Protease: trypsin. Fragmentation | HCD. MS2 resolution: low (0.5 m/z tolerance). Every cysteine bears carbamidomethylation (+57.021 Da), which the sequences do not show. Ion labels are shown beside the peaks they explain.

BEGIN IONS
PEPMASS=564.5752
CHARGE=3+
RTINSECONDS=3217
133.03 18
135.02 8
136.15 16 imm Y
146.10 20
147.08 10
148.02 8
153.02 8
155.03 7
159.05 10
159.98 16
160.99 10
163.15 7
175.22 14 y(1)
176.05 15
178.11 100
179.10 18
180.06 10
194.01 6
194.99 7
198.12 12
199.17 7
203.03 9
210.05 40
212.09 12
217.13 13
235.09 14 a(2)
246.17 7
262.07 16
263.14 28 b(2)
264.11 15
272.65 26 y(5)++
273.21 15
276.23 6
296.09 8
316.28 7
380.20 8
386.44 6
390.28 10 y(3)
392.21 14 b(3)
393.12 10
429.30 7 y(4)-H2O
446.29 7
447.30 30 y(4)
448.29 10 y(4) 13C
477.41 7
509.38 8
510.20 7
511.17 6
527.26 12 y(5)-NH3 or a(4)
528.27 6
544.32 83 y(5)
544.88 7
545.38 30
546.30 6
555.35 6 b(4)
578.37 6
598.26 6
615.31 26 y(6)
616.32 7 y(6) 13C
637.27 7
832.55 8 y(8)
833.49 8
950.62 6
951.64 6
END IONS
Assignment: FDEYFSAGCAPGSQR 99%
Mods: only the fixed ones; Formula: C73H102N20O25S; Monoisotopic mass: 1690.7046 Da; Mass error: -0.5 ppm; Share of listed intensity explained: 34%; Backbone bonds with an ion: 9 of 14; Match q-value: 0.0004; Observed mass: 1690.704 Da; Stretches of unproven order: F1-D2, F5-A7, G8-C9, S13-Q14